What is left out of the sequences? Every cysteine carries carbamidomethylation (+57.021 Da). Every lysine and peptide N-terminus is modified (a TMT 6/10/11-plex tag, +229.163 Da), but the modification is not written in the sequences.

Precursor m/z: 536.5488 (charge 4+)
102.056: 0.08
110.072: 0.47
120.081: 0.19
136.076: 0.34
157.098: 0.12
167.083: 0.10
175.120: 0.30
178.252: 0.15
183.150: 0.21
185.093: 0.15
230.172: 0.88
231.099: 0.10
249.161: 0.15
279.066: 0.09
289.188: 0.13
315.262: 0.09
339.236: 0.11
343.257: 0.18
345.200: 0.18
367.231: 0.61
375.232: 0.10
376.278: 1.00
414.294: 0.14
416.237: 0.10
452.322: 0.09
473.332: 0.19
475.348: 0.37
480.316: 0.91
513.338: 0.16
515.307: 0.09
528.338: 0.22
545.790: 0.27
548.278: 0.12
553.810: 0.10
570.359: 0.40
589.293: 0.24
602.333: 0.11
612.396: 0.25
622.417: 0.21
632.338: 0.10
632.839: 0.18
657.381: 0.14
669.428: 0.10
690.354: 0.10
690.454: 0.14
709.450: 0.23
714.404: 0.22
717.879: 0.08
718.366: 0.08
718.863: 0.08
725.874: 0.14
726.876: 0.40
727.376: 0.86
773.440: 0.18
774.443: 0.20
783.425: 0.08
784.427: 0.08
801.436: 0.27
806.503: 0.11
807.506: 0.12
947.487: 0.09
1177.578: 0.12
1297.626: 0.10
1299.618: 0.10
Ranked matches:
#1 HIPIYITEDM(diox)VGHK: 90%
Molecular formula: C91[13C]8H157N21[15N]2O27S | Error: +5.2 ppm | Intensity explained: 45% | Cleavages seen: 10 of 13 | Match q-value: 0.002 | Species: Desulfitobacterium hafniense
Annotation: 102.056 = Imm-E, 110.072 = Imm-H, 136.076 = Imm-Y, 157.098 = int VG, 230.172 = tag ion, 231.099 = int TE, 279.066 = int DM(diox), 289.188 = b3²⁺, 339.236 = a1, 367.231 = b1, 376.278 = y1, 452.322 = a2, 480.316 = b2, 513.338 = y2, 570.359 = y3, 589.293 = y8²⁺, 669.428 = y4, 690.454 = b4, 718.366 = y10-H2O²⁺, 718.863 = y10-H2O²⁺ isotope, 947.487 = y6, 1177.578 = y8

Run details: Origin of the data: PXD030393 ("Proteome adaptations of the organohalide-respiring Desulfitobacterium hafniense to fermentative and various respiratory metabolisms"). The sample was taken from Desulfitobacterium hafniense DCB-2. Recorded for this sample: strain: DCB-2; material: cells; extract: OFF-Gel peptide fraction; fraction: 07. Proteins were cut into peptides with trypsin. Data were collected with HCD fragmentation on Orbitrap Fusion Lumos.